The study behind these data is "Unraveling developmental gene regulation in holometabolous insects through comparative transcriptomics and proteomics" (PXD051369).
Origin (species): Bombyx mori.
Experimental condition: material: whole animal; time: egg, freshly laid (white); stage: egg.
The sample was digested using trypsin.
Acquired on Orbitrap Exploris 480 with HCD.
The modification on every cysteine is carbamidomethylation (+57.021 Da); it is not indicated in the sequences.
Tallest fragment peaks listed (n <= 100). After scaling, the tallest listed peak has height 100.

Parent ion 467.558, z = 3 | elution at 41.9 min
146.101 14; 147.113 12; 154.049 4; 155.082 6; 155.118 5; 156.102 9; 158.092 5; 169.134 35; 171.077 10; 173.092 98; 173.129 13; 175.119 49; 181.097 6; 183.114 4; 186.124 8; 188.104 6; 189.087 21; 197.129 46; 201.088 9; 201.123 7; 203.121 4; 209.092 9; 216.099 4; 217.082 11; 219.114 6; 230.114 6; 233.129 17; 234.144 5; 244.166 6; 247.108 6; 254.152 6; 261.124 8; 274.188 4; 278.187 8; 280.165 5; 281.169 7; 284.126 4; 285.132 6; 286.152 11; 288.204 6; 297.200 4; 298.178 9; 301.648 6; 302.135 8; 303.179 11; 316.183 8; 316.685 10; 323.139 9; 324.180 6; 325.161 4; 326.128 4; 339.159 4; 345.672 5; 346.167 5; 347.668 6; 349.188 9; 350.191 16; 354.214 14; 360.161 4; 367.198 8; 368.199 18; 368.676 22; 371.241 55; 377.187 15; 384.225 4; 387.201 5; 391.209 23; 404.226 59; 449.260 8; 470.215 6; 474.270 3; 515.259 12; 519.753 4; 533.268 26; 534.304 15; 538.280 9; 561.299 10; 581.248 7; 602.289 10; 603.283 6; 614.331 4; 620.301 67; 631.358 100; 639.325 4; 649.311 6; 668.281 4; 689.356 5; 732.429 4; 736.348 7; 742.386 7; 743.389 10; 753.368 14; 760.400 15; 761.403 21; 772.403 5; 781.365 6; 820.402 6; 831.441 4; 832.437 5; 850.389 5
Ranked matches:
* NTFHD[-18.0106]AISETQR [strong, 85%]
* something unlisted [very weak, 15%]
Modified residues: dehydration on D5
Monoisotopic mass: 1399.6480 Da
Intensity explained: 25%
Bond coverage: 8 of 11
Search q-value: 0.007
Protein's organism: Bombyx mori
Stretches of unproven order: N1-T2, H4-A6
Assigned peaks:
175.119	y_1
303.179	y_2
404.226	y_3
533.268	y_4
620.301	y_5
367.198	y_6(2+)
519.753	y_9(2+)
216.099	b_2
668.281	b_6
781.365	b_7
158.092	y_1-NH3
286.152	y_2-NH3
387.201	y_3-NH3
515.259	y_4-H2O
602.289	y_5-H2O
301.648	y_5-H2O(2+)
326.128	b_6-NH3(2+)
850.389	b_8-H2O
188.104	a_2
753.368	a_7